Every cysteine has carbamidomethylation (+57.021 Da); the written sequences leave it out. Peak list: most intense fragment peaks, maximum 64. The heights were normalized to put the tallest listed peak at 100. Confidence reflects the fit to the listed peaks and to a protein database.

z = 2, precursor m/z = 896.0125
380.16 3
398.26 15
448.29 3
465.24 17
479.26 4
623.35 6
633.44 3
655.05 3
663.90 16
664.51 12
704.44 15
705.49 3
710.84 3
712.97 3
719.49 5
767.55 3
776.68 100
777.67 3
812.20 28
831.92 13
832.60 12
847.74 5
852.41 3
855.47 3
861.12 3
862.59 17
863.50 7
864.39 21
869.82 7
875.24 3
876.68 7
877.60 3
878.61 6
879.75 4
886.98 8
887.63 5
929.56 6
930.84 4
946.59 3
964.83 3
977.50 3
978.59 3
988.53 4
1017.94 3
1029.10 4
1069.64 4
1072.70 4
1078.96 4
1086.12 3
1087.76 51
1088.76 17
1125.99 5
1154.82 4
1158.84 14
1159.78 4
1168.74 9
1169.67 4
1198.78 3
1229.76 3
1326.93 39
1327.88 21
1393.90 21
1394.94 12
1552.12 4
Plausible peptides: {"PAAPQPAAPKPAAPKPGPK": 0.99}
PTMs: none
Chemical formula: C83H135N23O21
Explained intensity: 71%
Backbone bonds with an ion: 10 of 18
Protein match: Uncharacterized protein (CHLRE_06g285401v5, A0A2K3DPX1)
Location: 159-177
Organism: Chlamydomonas reinhardtii
Neutral mass: 1790.010 Da
Order taken from the database: P4-Q5, P9-K10, P11-A13, P14-K15, P16-K19
What each peak is: 398.26 -> y4 | 623.35 -> y6 | 862.59 -> y9 | 1087.76 -> y11 | 1158.84 -> y12 | 1229.76 -> y13 | 1326.93 -> y14 | 663.90 -> y14^2 | 1552.12 -> y16 | 776.68 -> y16^2 | 812.20 -> y17^2 | 847.74 -> y18^2 | 465.24 -> b5 | 633.44 -> b7 | 704.44 -> b8 | 929.56 -> b10 | 1168.74 -> b13 | 1393.90 -> b15 | 448.29 -> b5-17 | 886.98 -> precursor-18^2 | 705.49 -> b8+i | 863.50 -> y9+i | 1088.76 -> y11+i | 1159.78 -> y12+i | 1169.67 -> b13+i | 1327.88 -> y14+i | 1394.94 -> b15+i

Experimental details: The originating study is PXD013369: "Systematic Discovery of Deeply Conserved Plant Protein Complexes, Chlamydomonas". Sampled organism(s): Chlamydomonas reinhardtii. Digestion: trypsin. Expect fragment mass errors of up to 0.5 m/z.